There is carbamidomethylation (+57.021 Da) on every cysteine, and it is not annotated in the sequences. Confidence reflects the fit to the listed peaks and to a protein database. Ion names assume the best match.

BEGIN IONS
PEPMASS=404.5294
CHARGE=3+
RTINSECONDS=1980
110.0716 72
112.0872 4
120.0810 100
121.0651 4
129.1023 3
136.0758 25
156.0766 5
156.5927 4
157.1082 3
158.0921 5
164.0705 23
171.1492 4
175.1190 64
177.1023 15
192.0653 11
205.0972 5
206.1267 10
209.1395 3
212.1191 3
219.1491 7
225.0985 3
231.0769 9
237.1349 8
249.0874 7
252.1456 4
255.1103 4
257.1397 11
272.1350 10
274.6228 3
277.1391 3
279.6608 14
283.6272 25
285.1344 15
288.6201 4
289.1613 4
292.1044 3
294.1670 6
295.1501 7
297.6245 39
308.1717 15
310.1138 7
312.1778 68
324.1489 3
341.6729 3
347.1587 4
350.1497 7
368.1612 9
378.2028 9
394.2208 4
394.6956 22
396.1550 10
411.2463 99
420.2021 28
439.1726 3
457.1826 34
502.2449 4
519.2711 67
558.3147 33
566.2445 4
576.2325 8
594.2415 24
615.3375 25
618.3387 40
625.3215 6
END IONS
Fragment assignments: immonium F = 120.08; immonium H = 110.07; y4 = 519.27; y1 = 175.12; y5 = 618.34; b5(2+) = 297.62; b4 = 457.18; y3 = 420.20; b5 = 594.24; b2 = 285.13; int FG-CO = 177.10; a2 = 257.14; y2-NH3 = 272.14; y6(2+) = 378.20; b5-H2O = 576.23; int HV = 237.13; int GN[Deamidated]H = 310.11; y1-NH3 = 158.09; int FG = 205.10; b5-H2O(2+) = 288.62; b6(2+) = 347.16; y4-NH3 = 502.24; y2 = 289.16; a5 = 566.24; immonium R-NH3 = 112.09; y1-H2O = 157.11; int HV-CO = 209.14; b3-H2O = 324.15; b4-H2O = 439.17
Leading candidate: HFGN[Deamidated]HVVMNR
Assignment confidence: 99%
Alternatives: none found
Modifications: deamidation on N4

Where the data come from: The biological source of the sample is Homo sapiens. Fragmentation mode: HCD.